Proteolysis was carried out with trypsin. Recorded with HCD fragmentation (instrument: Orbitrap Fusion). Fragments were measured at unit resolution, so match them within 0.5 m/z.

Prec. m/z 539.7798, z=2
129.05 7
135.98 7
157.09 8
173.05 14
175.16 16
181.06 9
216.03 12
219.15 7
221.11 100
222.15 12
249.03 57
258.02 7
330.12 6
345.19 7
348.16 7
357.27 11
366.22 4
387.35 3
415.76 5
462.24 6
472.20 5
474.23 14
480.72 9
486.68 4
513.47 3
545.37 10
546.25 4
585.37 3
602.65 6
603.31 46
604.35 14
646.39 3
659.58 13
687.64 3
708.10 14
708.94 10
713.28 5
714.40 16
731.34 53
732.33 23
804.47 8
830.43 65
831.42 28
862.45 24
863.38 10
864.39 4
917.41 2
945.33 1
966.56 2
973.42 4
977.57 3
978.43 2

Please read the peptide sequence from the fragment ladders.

The precursor has m/z 539.7798 and charge 2+, which gives a neutral mass of 1077.545 Da.

y ladder, read from the C-terminal end, beginning with water plus a proton (19.018):
y1 175.16: +156.14 = R
y3 345.19: +170.03 = a mass that would fit A + V, or G + L/I
y4 474.23: +129.04 = E
y5 603.31: +129.08 = E
y6 731.34: +128.03 = K/Q
y7 830.43: +99.09 = V
y8 977.57: +147.14 = F
Spacing between the final y ion and MH+: 100.98 = T

From the N-terminus, the b series, with one proton (1.007) as its origin:
b2 249.03: +248.02 = a mass that would fit F + T, or M(+15.99) + T
b3 348.16: +99.13 = V

Reading, N- to C-terminus: TFV(K/Q)EE[170.03]R (unresolved stretches are given as masses).

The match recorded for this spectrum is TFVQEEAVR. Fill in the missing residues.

AV weighs 170.106, for the gap of 170.03.
Calculated mass 1077.545 Da; observed 1077.545 Da.

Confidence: 99%
Matched peaks: 157.09 = y(1)-H2O, 175.16 = y(1), 221.11 = a(2), 249.03 = b(2), 330.12 = b(3)-H2O, 345.19 = y(3), 348.16 = b(3), 357.27 = y(6)-H2O++, 366.22 = y(6)++, 415.76 = y(7)++, 474.23 = y(4), 585.37 = y(5)-H2O, 603.31 = y(5), 604.35 = y(5) 13C, 713.28 = y(6)-H2O, 714.40 = y(6)-NH3, 731.34 = y(6), 732.33 = y(6) 13C, 830.43 = y(7), 831.42 = y(7) 13C, 977.57 = y(8)